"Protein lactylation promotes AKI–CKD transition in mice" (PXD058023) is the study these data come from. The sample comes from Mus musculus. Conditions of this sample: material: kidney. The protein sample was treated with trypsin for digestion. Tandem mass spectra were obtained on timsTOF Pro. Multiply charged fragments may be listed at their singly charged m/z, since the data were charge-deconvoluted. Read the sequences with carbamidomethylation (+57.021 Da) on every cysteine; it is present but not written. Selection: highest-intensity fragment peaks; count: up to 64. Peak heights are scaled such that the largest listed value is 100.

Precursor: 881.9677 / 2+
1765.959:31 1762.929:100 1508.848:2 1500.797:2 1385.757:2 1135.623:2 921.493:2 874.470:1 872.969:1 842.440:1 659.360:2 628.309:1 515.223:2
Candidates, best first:
1) VYDHLK(hib)YVWLQGR (uncertain, 40%)
Observed mass: 1761.921 Da
Ions assigned:
1765.959:31[?] 1762.929:100[p] 1508.848:2[?] 1500.797:2[y11] 1385.757:2[y10] 1135.623:2[y8] 921.493:2[y7] 874.470:1[?] 872.969:1[p-18^2] 842.440:1[b6] 659.360:2[y5] 628.309:1[b5] 515.223:2[b4]